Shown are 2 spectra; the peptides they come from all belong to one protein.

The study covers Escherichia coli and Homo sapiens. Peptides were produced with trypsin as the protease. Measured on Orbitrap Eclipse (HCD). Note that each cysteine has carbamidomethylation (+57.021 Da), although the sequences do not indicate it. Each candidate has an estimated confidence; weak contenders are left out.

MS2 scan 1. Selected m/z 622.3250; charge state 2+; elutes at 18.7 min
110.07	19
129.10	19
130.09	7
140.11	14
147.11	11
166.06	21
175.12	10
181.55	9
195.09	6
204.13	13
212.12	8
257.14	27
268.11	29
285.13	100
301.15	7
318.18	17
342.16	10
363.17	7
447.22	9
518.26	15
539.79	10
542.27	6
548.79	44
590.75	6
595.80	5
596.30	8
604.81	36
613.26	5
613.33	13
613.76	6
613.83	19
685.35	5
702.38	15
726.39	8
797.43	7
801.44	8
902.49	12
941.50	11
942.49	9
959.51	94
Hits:
* FHGTVK[Propionyl]AENGK (prob. 0.90)
Fragment annotation:
147.11  y1 +K
204.13  y2 +G
318.18  y3 +N
447.22  y4 +E
518.26  y5 +A
702.38  y6 +K[Propionyl]
801.44  y7 +V
902.49  y8 +T
959.51  y9 +G
548.79  y10^2 +H
285.13  b2 +FH
342.16  b3 +G
542.27  b5 +TV
726.39  b6 +K[Propionyl]
797.43  b7 +A
129.10  y1-H2O
130.09  y1-NH3
301.15  y3-NH3
685.35  y6-NH3
941.50  y9-H2O
942.49  y9-NH3
539.79  y10-H2O^2
257.14  a2
613.33  prec-H2O^2
195.09  int. HG
110.07  H immonium
613.83  prec-H2O^2 13C

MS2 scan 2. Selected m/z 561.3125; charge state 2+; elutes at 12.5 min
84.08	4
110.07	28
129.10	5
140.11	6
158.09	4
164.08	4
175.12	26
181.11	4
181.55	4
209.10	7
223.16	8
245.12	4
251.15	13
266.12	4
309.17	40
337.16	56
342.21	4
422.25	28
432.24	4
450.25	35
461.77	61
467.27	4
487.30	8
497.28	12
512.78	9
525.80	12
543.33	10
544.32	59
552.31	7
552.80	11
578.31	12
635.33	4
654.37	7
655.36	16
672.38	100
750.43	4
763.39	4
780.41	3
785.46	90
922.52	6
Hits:
* AGAHLQGGAK[Propionyl]R (prob. 0.90)
Fragment annotation:
175.12  y1 +R
487.30  y4 +GAK[Propionyl]
544.32  y5 +G
672.38  y6 +Q
785.46  y7 +L
922.52  y8 +H
461.77  y8^2
497.28  y9^2 +A
525.80  y10^2 +G
337.16  b4
450.25  b5 +L
578.31  b6 +Q
635.33  b7 +G
763.39  b9 +GA
158.09  y1-NH3
342.21  y2-NH3
655.36  y6-NH3
432.24  b5-H2O
309.17  a4
422.25  a5
552.31  prec-H2O^2
552.80  prec-NH3^2
181.11  int. AH-CO
209.10  int. AH
223.16  int. HL-CO
251.15  int. HL
266.12  int. GAH
110.07  H immonium

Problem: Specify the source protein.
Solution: Glyceraldehyde-3-phosphate dehydrogenase (GAPDH, P04406, Homo sapiens).

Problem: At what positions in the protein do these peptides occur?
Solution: FHGTVKAENGK (56-66), AGAHLQGGAKR (108-118).

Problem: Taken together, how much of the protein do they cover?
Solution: 7% of the protein: 22 of 335 residues.